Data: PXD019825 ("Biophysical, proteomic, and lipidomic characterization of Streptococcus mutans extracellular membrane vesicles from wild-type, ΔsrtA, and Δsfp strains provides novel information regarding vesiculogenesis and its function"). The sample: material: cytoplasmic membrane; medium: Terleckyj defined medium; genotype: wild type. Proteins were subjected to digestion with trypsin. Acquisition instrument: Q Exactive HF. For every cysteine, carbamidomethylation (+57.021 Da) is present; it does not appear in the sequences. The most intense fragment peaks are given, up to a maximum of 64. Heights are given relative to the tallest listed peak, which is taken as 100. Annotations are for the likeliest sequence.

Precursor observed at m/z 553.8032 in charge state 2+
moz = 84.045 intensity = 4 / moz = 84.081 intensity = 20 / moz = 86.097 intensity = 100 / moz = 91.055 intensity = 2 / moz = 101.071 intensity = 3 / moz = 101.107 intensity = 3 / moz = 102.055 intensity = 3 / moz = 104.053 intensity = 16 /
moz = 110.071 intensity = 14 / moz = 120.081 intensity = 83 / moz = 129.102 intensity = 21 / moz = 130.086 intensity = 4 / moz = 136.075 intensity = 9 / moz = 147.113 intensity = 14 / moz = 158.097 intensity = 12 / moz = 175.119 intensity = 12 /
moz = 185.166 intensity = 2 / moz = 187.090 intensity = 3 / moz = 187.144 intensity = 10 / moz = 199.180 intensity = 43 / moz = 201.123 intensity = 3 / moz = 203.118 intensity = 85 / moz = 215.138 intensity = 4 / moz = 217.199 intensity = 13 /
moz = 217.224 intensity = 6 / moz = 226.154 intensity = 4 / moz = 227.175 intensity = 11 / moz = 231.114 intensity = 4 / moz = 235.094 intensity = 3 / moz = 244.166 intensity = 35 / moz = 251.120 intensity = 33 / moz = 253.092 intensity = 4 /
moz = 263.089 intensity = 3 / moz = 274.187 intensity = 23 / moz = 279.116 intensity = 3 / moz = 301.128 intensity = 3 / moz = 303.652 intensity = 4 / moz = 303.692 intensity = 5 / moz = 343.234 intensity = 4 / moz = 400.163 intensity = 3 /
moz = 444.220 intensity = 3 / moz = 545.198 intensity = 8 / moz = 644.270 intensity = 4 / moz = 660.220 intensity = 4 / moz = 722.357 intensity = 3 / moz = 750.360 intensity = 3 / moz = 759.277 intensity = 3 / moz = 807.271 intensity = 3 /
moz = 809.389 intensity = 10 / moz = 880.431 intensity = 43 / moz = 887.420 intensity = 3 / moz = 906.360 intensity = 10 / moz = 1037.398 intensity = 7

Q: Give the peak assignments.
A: {"175.119": "y(1)", "274.187": "y(2)", "722.357": "y(5)", "809.389": "y(6)", "880.431": "y(7)", "227.175": "b(2)", "199.180": "a(2)", "86.097": "imm L/I", "120.081": "imm F"}

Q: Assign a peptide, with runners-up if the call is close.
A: LIASFWDVR (99%)

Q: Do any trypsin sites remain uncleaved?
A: Count: 0.

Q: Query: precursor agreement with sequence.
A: Since the calculated m/z is 553.8033, the error works out to -0.2 ppm.